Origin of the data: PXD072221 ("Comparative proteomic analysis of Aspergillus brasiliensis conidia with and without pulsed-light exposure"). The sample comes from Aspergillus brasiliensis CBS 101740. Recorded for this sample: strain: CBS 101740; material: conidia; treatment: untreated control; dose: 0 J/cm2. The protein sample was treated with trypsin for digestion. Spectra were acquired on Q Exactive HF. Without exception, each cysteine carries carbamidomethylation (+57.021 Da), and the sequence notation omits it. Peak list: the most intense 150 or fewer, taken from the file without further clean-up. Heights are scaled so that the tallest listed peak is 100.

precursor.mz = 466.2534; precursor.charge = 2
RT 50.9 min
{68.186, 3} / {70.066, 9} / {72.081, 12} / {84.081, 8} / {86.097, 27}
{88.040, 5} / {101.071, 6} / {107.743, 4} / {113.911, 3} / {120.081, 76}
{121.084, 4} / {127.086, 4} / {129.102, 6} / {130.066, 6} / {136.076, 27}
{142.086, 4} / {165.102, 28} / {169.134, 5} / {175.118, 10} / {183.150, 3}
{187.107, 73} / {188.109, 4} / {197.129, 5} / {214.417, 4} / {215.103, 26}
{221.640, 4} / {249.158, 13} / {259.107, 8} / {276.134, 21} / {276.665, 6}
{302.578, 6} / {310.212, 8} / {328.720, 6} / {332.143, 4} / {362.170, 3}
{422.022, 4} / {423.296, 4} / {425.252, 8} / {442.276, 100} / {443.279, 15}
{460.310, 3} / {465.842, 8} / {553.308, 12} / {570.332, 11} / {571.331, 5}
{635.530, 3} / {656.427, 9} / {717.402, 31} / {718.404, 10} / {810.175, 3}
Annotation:
imm. P: 70.066
imm. V: 72.081
imm. L/I: 86.097
a1: 88.040
imm. Q: 101.071
imm. F: 120.081
imm. F M+1: 121.084
y1: 175.118
a2: 187.107
a2 M+1: 188.109
b2: 215.103
y4++: 221.640
int(FQ): 276.134
b3: 362.170
y4-NH3: 425.252
y4: 442.276
y4 M+1: 443.279
y5-NH3: 553.308
y5: 570.332
y5 M+1: 571.331
y6: 717.402
y6 M+1: 718.404
Possible peptides:
  DVFQPLGR (0.95)
Modified residues: none
Molecular formula: C42H66N12O12
Precursor error: -0.1 ppm
Backbone bonds with an ion: 4 of 7
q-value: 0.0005
Protein match: Nephrocystin 3-like N-terminal domain-containing protein (ASPBRDRAFT_162737, A0A1L9U5M6)
Residues: 584-591
Protein's organism: Aspergillus brasiliensis
Residues whose order the peaks leave open: D1-V2, P5-G7